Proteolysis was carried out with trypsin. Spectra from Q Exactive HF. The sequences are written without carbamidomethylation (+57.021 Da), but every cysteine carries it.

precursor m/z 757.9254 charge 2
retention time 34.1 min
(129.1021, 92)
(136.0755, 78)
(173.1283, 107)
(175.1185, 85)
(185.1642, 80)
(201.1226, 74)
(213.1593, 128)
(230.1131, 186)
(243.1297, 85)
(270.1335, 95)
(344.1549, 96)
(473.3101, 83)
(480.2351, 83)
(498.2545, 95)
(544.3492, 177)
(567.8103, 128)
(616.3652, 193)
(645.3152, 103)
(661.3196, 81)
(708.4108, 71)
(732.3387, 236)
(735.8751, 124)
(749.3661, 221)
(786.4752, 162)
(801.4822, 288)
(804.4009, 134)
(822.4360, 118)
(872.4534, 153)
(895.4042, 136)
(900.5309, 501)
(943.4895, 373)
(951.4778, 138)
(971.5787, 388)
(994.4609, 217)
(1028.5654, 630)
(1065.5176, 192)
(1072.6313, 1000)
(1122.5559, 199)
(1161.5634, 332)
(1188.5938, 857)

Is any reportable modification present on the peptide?
Nope.

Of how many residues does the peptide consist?
It has 15 residues.

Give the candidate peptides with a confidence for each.
TQNVTAVSAVANIVK [90%]

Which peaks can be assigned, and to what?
[(129.1021, "y1-H2O"), (230.1131, "b2"), (344.1549, "b3"), (473.3101, "y4"), (544.3492, "y5"), (801.4822, "y8"), (872.4534, "b9"), (971.5787, "y10"), (1072.6313, "y11")]

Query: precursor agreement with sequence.
Theoretical m/z = 757.9305, thus error = -6.7 ppm.